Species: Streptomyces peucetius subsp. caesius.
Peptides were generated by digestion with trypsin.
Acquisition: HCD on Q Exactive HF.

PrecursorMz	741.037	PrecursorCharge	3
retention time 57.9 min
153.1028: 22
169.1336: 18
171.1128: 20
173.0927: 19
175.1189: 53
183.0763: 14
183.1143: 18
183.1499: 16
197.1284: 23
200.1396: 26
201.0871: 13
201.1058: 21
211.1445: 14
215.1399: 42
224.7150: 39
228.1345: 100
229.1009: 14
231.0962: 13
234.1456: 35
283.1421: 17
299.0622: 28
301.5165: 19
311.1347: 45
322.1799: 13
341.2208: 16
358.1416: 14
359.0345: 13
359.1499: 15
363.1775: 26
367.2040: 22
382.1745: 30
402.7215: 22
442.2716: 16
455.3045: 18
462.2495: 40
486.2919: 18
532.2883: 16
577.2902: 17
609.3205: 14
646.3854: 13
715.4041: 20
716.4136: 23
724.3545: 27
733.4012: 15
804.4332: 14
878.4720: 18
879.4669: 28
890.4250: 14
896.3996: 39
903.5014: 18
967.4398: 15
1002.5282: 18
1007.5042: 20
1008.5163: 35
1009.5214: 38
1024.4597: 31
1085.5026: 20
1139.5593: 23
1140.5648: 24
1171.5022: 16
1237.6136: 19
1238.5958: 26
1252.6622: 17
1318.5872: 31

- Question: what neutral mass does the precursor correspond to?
  2220.089 Da; that is (m/z − 1.00728) times 3.

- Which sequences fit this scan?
  [+57.0215]-LGLTPGHAVFFGAGDFDEVSK 85%; alternatively other 15%

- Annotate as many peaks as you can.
  171.1128 → b1
200.1396 → a2
228.1345 → b2
234.1456 → y2
341.2208 → b3
363.1775 → internal PGHA
367.2040 → b7 2+
402.7215 → b8 2+
442.2716 → b4
462.2495 → y4
577.2902 → y5
724.3545 → y6
733.4012 → b7
804.4332 → b8
890.4250 → y17 2+
896.3996 → y8
903.5014 → b9
967.4398 → y9
1024.4597 → y10
1318.5872 → y12

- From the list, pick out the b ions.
  b1, b2, b3, b4, b7, b8 and b9.

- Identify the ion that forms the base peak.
  You are looking at b2 at m/z 228.1345, which corresponds to the first 2 residues (LG), charge 1+.